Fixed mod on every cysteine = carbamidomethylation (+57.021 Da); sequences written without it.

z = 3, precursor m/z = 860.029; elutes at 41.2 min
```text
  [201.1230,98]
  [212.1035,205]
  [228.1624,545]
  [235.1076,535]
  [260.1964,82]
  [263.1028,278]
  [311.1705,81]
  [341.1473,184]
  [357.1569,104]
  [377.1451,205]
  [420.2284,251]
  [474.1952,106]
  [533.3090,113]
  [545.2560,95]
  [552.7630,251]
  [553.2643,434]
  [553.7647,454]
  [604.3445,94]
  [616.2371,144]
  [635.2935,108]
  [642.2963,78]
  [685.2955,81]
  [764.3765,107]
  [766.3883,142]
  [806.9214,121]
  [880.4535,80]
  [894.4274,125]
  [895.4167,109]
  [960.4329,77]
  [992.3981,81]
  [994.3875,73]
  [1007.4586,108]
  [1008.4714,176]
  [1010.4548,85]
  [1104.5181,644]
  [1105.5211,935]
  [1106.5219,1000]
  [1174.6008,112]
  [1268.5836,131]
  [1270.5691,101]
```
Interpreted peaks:
y2 +LK: 260.1964
y3 +C: 420.2284
y4 +L: 533.3090
y5 +A: 604.3445
y6 +C: 764.3765
y8 +NE: 1007.4586
y9 +P: 1104.5181
y9++: 552.7630
b2 +DF: 263.1028
b3 +N: 377.1451
b4 +P: 474.1952
y17-H2O++: 994.3875
a2: 235.1076
int(NPV): 311.1705
int(PNE): 341.1473
int(PVC): 357.1569
int(PVCGSD): 616.2371
int(PNECAL): 685.2955
Sequence: DFNPVCGSDMSTYPNECALCLK
Certainty: fairly high
Modified residues: only the fixed ones; Elemental formula: C107H164N28O38S4; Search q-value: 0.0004; Measured neutral mass: 2577.065 Da

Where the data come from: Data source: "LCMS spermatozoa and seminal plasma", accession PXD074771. Sample origin: Equus caballus. Experimental condition: material: spermatozoa (semen pellet). Proteolysis: trypsin. Data were collected with HCD fragmentation on Q Exactive HF.